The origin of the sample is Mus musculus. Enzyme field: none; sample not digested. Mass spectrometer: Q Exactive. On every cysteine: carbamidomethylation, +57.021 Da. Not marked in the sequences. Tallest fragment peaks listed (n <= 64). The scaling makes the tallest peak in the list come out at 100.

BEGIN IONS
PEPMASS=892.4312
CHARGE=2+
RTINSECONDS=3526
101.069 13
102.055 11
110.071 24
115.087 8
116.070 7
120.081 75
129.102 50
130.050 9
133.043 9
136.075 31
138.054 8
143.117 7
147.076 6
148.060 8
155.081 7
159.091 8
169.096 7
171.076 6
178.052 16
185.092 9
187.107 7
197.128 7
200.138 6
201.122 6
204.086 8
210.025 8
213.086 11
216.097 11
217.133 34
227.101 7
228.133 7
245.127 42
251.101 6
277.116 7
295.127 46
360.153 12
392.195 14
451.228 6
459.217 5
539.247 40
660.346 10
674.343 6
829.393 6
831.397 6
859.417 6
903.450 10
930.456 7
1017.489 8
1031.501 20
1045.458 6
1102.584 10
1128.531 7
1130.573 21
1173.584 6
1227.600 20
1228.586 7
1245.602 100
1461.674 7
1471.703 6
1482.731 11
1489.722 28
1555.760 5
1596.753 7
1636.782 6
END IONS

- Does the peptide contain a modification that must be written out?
  No, none to report.

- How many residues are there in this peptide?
  15 residues in total.

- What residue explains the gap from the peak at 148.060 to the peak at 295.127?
  Measured gap 147.067 versus residue mass 147.068: a match to phenylalanine (F).

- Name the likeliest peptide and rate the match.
  VDTTTRTQNLDPFFE
Estimated confidence: 98%

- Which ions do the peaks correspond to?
  102.055 E immonium, 120.081 F immonium, 130.050 y1-H2O, 148.060 y1, 185.092 internal-DP-CO, 187.107 a2, 200.138 internal-NL-CO, 213.086 internal-DP, 217.133 internal-PF-CO, 228.133 internal-NL, 245.127 internal-PF, 277.116 y2-H2O, 295.127 y2, 360.153 internal-DPF, 392.195 internal-PFF, 539.247 y4, 674.343 b6, 903.450 b8, 1017.489 b9, 1102.584 a10, 1130.573 b10, 1227.600 b11-H2O, 1245.602 b11, 1471.703 b13-H2O, 1489.722 b13, 1636.782 b14

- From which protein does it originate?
  Keratin, type II cytoskeletal 1 (Krt1, P04104), residues 226 to 240.

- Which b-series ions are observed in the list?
  b6, b8, b9, b10, b11, b13 and b14.